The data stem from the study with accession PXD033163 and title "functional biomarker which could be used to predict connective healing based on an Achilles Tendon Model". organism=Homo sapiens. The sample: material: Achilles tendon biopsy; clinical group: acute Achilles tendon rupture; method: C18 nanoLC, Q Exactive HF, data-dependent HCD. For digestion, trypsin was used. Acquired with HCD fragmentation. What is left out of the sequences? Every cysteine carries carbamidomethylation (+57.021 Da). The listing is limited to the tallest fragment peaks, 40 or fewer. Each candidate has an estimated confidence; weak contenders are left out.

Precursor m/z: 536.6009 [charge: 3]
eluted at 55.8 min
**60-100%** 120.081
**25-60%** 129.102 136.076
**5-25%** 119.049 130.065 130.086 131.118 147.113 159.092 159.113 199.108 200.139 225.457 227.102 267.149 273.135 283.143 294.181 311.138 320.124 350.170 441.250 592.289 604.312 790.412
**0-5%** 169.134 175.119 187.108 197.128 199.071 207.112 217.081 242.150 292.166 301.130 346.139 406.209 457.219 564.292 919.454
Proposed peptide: YKNWPESVYFFK (prob. 99%)
PTMs: none | Intensity explained: 82% | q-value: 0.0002 | Source protein: Proteoglycan 4 (PRG4, Q92954) | Residues: 1252-1263
Identified fragments:
F immonium: 120.08
y1-H2O: 129.10
y1-NH3: 130.09
Y immonium: 136.08
y1: 147.11
W immonium: 159.09
internal SV-CO: 159.11
internal SV: 187.11
internal ES-H2O: 199.07
internal PE-CO: 199.11
internal ES: 217.08
internal PE: 227.10
internal NW-CO: 273.14
internal YF-CO: 283.14
b2: 292.17
y2: 294.18
internal NW: 301.13
internal YF: 311.14
internal SVY: 350.17
b3: 406.21
y3: 441.25
a4: 564.29
b4: 592.29
y4: 604.31
y6: 790.41
y7: 919.45